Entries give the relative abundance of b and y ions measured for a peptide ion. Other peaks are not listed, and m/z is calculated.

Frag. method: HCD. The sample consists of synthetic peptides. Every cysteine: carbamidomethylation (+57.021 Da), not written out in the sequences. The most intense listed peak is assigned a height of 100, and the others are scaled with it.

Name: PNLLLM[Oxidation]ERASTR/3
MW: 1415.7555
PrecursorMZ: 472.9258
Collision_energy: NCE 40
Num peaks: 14
175.119 91 y1
212.103 100 b2
276.167 4 y2
295.672 20 y5(2+)
325.187 24 b3
360.193 14 y6(2+)
363.199 9 y3
433.711 11 y7(2+)
434.236 22 y4
490.253 33 y8(2+)
546.795 14 y9(2+)
590.337 5 y5
603.337 11 y10(2+)
660.359 20 y11(2+)

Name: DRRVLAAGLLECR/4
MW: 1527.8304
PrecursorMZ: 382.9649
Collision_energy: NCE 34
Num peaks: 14
175.119 51 y1
214.622 2 b3(2+)
272.135 4 b2
289.142 2 y4(2+)
320.698 2 b5(2+)
335.150 31 y2
356.217 6 b6(2+)
391.735 11 b7(2+)
420.246 100 b8(2+)
464.192 54 y3
476.788 44 b9(2+)
533.330 5 b10(2+)
577.276 15 y4
839.485 6 b8

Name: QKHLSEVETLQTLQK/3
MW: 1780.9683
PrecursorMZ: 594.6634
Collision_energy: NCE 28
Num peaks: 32
147.113 20 y1
257.161 10 b2
275.171 18 y2
309.184 2 y5(2+)
362.193 9 b6(2+)
365.727 10 y6(2+)
388.255 14 y3
411.727 23 b7(2+)
416.250 12 y7(2+)
476.248 21 b8(2+)
480.772 2 y8(2+)
489.303 53 y4
507.304 6 b4
526.772 25 b9(2+)
583.314 55 b10(2+)
594.827 26 y10(2+)
617.362 91 y5
638.343 5 y11(2+)
647.344 7 b11(2+)
697.867 7 b12(2+)
723.378 15 b6
730.446 65 y6
754.409 10 b13(2+)
763.415 7 y13(2+)
818.439 4 b14(2+)
822.447 12 b7
831.493 100 y7
951.489 10 b8
960.536 58 y8
1052.537 6 b9
1059.604 10 y9
1165.621 2 b10

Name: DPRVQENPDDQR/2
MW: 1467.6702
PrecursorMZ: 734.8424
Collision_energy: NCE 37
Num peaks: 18
175.119 8 y1
213.087 1 b2
303.178 74 y2
369.188 1 b3
418.204 11 y3
526.244 1 b9(2+)
533.231 1 y4
628.803 1 y10(2+)
630.284 6 y5
677.329 100 y11(2+)
725.358 3 b6
744.327 5 y6
873.370 3 y7
936.453 16 b8
1001.428 3 y8
1051.480 43 b9
1100.497 7 y9
1166.507 1 b10